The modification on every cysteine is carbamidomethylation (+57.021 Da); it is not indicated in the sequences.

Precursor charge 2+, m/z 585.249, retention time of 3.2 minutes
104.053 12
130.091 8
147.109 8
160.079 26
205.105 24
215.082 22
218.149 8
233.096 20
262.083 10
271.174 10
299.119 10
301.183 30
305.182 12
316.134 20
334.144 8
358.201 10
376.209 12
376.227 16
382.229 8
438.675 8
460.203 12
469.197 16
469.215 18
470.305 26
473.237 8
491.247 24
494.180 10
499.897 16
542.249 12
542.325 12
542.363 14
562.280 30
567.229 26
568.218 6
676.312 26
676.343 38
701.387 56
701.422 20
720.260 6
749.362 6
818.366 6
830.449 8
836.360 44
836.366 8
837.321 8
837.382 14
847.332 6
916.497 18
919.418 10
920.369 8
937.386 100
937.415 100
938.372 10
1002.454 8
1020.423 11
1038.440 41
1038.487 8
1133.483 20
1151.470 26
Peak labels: 218.15 y2 +AK, 305.18 y3 +S, 491.25 y5 +DA, 562.28 y6 +A, 836.36 y8 +CN, 937.42 y9 +T, 469.20 y9++, 1038.44 y10 +T, 233.10 b2 +MT, 334.14 b3 +T, 494.18 b4 +C, 473.24 y5-H2O, 920.37 y9-NH3, 460.20 y9-H2O++, 1020.42 y10-H2O, 215.08 b2-H2O, 316.13 b3-H2O, 104.05 Imm-M
First choice: MTTCNADASAK, 0.99
Chemical formula: C44H76N14O19S2
Backbone bonds with an ion: 8 of 10
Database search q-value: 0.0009
Residues the ladder does not order: D7-A8, A10-K11

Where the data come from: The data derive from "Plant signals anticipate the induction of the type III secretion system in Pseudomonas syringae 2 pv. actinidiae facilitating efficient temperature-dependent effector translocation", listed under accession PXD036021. The sample under study is from Pseudomonas syringae. Digestion protease: trypsin. Spectra were acquired on TripleTOF 5600.